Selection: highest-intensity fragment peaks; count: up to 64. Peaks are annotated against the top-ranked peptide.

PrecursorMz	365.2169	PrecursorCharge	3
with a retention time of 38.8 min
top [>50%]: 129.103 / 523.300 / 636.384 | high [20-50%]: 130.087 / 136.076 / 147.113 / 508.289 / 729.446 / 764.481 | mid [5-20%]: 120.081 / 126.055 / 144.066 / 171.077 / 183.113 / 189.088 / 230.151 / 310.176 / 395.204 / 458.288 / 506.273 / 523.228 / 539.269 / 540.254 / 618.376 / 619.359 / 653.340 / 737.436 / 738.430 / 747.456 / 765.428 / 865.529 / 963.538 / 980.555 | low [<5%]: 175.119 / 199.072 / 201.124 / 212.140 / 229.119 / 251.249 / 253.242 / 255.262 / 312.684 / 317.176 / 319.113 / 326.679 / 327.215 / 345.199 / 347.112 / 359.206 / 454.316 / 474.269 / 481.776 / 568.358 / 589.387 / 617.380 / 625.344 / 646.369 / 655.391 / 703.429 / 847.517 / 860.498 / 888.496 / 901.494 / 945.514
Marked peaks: 147.113 is y(1) +K, 310.176 is y(2) +Y, 523.300 is y(4) +GR, 636.384 is y(5) +I, 764.481 is y(6) +K, 865.529 is y(7) +T, 980.555 is y(8) +D, 229.119 is b(2) +LD, 474.269 is b(8)(2+), 129.103 is y(1)-18, 130.087 is y(1)-17, 506.273 is y(4)-17, 619.359 is y(5)-17, 747.456 is y(6)-17, 847.517 is y(7)-18, 963.538 is y(8)-17, 481.776 is y(8)-18(2+), 201.124 is a(2), 212.140 is int(TK-18), 230.151 is int(TK), 327.215 is int(IGR), 136.076 is imm. Y
Peptide: LDTKIGRYK (0.99)
Modified residues: none
Mass error: -0.2 ppm
Intensity explained: 65%
Bonds covered: 7 of 8
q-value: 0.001
Protein: SWI/SNF-related matrix-associated actin-dependent regulator of chromatin subfamily A member 5 (SMARCA5, O60264)
Residues: 921-929
Precursor neutral mass: 1092.629 Da
Residues whose order the peaks leave open: G6-R7

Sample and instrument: The sample was taken from Homo sapiens. Sample conditions: material: lung tumor tissue; clinical group: non-small cell lung carcinoma; extract: MHC class I immunoprecipitation (W6/32), eluted peptides. The peptides were not produced by a protease digestion step. Instrument of acquisition: orbitrap.